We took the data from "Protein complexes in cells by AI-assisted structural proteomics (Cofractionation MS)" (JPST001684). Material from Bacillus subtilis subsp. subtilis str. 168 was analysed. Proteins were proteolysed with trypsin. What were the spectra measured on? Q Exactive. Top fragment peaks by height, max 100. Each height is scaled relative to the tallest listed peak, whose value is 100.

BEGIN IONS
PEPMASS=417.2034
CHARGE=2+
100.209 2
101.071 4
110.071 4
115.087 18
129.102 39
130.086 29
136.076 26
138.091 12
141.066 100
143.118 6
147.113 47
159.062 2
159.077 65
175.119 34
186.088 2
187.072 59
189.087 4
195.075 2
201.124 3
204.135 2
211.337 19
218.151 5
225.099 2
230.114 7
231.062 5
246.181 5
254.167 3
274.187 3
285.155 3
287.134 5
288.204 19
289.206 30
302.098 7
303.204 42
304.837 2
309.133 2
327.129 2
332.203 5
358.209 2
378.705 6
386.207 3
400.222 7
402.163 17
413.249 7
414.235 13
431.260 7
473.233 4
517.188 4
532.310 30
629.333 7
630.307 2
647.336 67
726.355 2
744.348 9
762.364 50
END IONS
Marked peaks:
  147.113 y1 +K
  246.181 y2 +V
  303.204 y3 +G
  431.260 y4 +Q
  532.310 y5 +T
  647.336 y6 +D
  762.364 y7 +D
  187.072 b2 +AD
  302.098 b3 +D
  129.102 y1-H2O
  130.086 y1-NH3
  413.249 y4-H2O
  414.235 y4-NH3
  630.307 y6-NH3
  744.348 y7-H2O
  159.077 a2
  186.088 int QG
  230.114 int TQ
  231.062 int DD
  285.155 int QGV
  287.134 int TQG
  386.207 int TQGV
  402.163 int DTQG
  101.071 Imm-Q
Possible sequences:
#1 ADDTQGVK, probability 99%
Modifications: none
Elemental formula: C33H56N10O15
Precursor mass error: -0.5 ppm
Bond coverage: 7 of 7
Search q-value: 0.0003
Protein: Arabinose metabolism transcriptional repressor (araR, P96711)
Protein positions: 210-217
Measured neutral mass: 832.392 Da
Stretches of unproven order: none